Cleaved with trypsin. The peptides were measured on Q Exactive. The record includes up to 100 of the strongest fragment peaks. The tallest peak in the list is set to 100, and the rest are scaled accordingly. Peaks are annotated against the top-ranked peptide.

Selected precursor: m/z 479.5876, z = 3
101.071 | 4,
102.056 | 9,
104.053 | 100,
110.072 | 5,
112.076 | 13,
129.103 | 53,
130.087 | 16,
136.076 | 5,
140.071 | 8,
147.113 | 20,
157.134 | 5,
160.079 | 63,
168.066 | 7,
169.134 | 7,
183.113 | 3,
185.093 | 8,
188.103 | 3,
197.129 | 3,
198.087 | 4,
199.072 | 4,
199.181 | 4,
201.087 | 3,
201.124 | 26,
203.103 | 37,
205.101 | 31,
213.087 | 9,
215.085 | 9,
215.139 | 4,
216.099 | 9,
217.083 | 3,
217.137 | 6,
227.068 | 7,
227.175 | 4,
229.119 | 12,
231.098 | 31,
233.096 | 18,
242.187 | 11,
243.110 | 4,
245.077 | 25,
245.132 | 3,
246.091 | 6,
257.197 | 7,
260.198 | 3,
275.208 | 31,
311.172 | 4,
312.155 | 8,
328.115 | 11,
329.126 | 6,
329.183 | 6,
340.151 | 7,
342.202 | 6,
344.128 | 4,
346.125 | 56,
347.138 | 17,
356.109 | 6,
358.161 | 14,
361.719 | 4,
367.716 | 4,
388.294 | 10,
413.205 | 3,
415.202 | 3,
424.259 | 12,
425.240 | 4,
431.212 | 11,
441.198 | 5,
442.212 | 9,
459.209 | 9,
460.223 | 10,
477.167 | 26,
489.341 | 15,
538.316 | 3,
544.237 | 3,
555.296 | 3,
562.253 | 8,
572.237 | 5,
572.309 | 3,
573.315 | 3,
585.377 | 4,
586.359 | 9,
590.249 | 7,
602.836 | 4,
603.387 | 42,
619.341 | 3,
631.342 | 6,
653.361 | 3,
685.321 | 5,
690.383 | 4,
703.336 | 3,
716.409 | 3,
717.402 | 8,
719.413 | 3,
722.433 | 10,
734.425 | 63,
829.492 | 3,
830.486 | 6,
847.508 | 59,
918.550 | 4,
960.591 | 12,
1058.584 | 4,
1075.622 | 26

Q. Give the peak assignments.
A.
147.113,y(1)
275.208,y(2)
388.294,y(3)
489.341,y(4)
603.387,y(5)
734.425,y(6)
367.716,y(6)++
847.508,y(7)
424.259,y(7)++
960.591,y(8)
1075.622,y(9)
538.316,y(9)++
602.836,y(10)++
653.361,y(11)++
233.096,b(2)
477.167,b(4)
590.249,b(5)
703.336,b(6)
129.103,y(1)-H2O
130.087,y(1)-NH3
257.197,y(2)-H2O
585.377,y(5)-H2O
586.359,y(5)-NH3
716.409,y(6)-H2O
717.402,y(6)-NH3
829.492,y(7)-H2O
830.486,y(7)-NH3
215.085,b(2)-H2O
344.128,b(3)-H2O
572.237,b(5)-H2O
685.321,b(6)-H2O
205.101,a(2)
562.253,a(5)
188.103,NT-CO internal
197.129,TL-H2O internal
198.087,NT-H2O internal
199.181,IL-CO internal
201.124,DI-CO internal
203.103,TE-CO internal
213.087,TE-H2O internal
215.139,TL internal
216.099,NT internal
217.083,ED-CO internal
217.137,LM-CO internal
227.068,ED-H2O internal
227.175,IL internal
229.119,DI internal
231.098,TE internal
242.187,LK internal
245.077,ED internal
245.132,LM internal
246.091,MN internal
311.172,NTL-H2O internal
328.115,TED-H2O internal
329.126,MNT-H2O internal
329.183,NTL internal
340.151,EDI-H2O internal
342.202,DIL internal
346.125,TED internal
347.138,MNT internal
358.161,EDI internal
459.209,TEDI internal
460.223,LMNT internal
102.056,immonium E
104.053,immonium M

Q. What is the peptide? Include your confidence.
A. MTEDILMNTLKK, 99%

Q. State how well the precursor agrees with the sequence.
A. The calculated m/z equals 479.5878; accordingly, the error equals -0.3 ppm.

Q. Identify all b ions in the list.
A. b2, b4, b5 and b6.